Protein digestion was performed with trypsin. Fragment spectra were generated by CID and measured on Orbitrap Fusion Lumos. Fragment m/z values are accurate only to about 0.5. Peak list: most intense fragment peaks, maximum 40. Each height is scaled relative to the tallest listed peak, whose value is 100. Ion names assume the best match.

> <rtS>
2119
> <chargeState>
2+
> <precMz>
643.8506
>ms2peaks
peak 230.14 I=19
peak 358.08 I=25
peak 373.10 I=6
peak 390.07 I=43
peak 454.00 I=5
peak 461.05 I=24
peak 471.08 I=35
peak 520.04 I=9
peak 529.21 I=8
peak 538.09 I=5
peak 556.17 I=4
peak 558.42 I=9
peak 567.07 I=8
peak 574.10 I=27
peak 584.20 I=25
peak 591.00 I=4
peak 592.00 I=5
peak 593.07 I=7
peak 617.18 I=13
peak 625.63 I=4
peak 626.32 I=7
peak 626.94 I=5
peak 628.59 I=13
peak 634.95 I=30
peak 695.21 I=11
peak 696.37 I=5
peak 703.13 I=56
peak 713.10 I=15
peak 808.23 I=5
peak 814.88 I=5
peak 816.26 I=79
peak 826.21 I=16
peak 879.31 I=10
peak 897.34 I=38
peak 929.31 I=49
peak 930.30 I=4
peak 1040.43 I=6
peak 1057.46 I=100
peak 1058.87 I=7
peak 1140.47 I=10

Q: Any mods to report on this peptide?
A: No modification to report.

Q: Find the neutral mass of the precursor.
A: 1285.687 Da, found by subtracting 1.00728 from the m/z and multiplying the difference by 2.

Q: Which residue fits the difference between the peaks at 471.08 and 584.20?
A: The distance between the peaks is 113.12, which fits the residue mass of leucine or isoleucine (L/I), 113.08.

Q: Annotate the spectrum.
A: y3 390.07, y4 461.05, y5 574.10, y6 703.13, y7 816.26, y8 929.31, y9 1057.46, y9²⁺ 529.21, y10²⁺ 593.07, b2 230.14, b3 358.08, b4 471.08, b5 584.20, b6 713.10, b7 826.21, b8 897.34, b10 1140.47, y3-NH3 373.10, y9-NH3 1040.43, b4-NH3 454.00, b5-NH3 567.07, b6-H2O 695.21, b7-H2O 808.23, b8-H2O 879.31, parent-H2O²⁺ 634.95, b6-H2O 13C 696.37, y8 13C 930.30

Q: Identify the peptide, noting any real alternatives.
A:
- TQQIIELANEK (secure)

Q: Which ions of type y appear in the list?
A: y3, y4, y5, y6, y7, y8, y9 and y10.

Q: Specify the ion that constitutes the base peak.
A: For m/z 1057.46, the assignment is y9: the last 9 residues (QIIELANEK), charge 1+.